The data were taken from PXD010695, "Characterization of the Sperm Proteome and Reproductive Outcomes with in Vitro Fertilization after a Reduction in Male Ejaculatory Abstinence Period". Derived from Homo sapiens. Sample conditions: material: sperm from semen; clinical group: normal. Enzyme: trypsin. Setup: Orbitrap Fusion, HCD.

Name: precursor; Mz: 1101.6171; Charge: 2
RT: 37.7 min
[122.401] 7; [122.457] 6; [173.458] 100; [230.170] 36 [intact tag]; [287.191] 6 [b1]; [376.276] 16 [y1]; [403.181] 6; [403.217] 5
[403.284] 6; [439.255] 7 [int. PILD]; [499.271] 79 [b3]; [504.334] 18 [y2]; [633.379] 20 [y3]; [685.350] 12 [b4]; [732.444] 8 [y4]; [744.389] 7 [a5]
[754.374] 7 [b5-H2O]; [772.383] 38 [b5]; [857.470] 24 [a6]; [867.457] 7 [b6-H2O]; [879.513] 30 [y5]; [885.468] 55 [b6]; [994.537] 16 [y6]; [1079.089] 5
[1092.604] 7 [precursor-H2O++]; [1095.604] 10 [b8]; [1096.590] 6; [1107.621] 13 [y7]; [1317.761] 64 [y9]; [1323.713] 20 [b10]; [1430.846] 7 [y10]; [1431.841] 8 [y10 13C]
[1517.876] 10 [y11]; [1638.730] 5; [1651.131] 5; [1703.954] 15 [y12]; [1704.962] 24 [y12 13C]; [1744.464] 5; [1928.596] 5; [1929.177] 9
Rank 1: [TMT6plex]-GPDWSIPILDFVEQK[TMT6plex]
Match confidence: 99%
Other possibilities: none in contention
Precursor error: +2.7 ppm
Cleavages seen: 12 of 14
Protein: Cilia- and flagella-associated protein 36 (CFAP36, Q96G28)
Protein positions: 22-36
Protein's organism: Homo sapiens